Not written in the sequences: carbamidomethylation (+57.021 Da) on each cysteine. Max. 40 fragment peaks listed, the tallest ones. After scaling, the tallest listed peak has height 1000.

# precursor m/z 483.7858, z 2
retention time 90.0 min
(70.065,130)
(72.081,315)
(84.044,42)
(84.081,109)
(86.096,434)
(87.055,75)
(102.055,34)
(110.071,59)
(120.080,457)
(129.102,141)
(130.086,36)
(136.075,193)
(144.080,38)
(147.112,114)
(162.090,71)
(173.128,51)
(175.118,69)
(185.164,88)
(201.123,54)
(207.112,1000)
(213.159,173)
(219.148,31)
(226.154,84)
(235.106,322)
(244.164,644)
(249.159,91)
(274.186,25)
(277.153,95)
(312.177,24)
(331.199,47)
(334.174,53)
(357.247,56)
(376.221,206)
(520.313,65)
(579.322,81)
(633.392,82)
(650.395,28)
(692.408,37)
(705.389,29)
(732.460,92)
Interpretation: SFVIYIPK [very strong, 99%]
Modified residues: none | Chemical formula: C49H75N9O11 | Monoisotopic mass: 965.5586 Da | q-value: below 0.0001 | Neutral mass: 965.557 Da | Order not shown by the fragments: S1-F2
Matched peaks: 207.11 -> a2 | 244.16 -> y2 | 120.08 -> imm(F) | 86.10 -> imm(L/I) | 235.11 -> b2 | 72.08 -> imm(V) | 376.22 -> int(VIY) | 136.08 -> imm(Y) | 213.16 -> int(VI) | 129.10 -> y1-H2O | 70.07 -> imm(P) | 147.11 -> y1 | 84.08 -> imm(K-NH3) | 277.15 -> int(IY) | 732.46 -> y6 | 249.16 -> int(IY-CO) | 185.16 -> int(VI-CO) | 226.15 -> y2-H2O | 633.39 -> y5 | 520.31 -> y4 | 357.25 -> y3 | 334.17 -> b3 | 130.09 -> y1-NH3 | 705.39 -> b6-H2O

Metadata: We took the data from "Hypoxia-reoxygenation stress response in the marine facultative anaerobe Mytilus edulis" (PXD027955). Species sampled: Mytilus edulis. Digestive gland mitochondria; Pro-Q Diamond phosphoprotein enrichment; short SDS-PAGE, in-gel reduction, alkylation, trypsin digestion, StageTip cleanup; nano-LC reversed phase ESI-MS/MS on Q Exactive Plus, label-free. Sample conditions: material: digestive gland mitochondria; extract: phosphoprotein enrichment; treatment: hypoxia-reoxygenation (10 min anoxia, 15 min reoxygenation). Digestion enzyme: trypsin.